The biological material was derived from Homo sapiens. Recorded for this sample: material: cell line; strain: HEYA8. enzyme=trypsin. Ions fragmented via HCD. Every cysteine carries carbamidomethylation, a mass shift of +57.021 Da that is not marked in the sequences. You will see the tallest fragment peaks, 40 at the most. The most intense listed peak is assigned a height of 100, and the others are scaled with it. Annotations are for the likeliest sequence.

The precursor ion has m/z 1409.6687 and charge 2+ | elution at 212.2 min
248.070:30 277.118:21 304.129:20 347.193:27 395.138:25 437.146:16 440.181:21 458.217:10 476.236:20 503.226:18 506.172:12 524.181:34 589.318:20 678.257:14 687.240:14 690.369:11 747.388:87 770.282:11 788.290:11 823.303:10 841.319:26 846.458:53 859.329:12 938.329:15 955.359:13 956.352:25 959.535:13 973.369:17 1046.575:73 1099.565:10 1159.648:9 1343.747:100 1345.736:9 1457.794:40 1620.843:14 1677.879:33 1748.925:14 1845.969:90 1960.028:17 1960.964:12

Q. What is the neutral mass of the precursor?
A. Using (m/z − 1.00728) × 2, the mass is 2817.323 Da.

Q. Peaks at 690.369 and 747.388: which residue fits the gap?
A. Observed difference: 57.019. Matching residue: glycine (G). Residue mass: 57.021.

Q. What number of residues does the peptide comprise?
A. 26 residues.

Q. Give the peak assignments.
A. 1343.747 y_13 | 1845.969 y_18 | 747.388 y_7 | 1046.575 y_10 | 846.458 y_8 | 1457.794 y_14 | 524.181 b_4 | 1677.879 y_16 | 248.070 b_2 | 347.193 y_3 | 841.319 b_7-H2O | 956.352 b_8-NH3 | 395.138 b_3 | 277.118 int FE | 440.181 int FEY | 476.236 y_4 | 589.318 y_5 | 503.226 int PAGYN | 973.369 b_8 | 1960.028 y_19 | 437.146 int CFE | 687.240 b_5 | 1748.925 y_17 | 1620.843 y_15 | 959.535 y_9 | 955.359 b_8-H2O | 859.329 b_7 | 506.172 b_4-H2O | 690.369 y_6 | 788.290 b_6 | 770.282 b_6-H2O | 458.217 y_4-H2O | 1159.648 y_11

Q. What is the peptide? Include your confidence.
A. SCFEYTANPAGYNPSISIVGTLEAEK - almost certain

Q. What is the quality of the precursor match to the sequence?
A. Theory gives m/z 1409.6656; the error is then +2.2 ppm.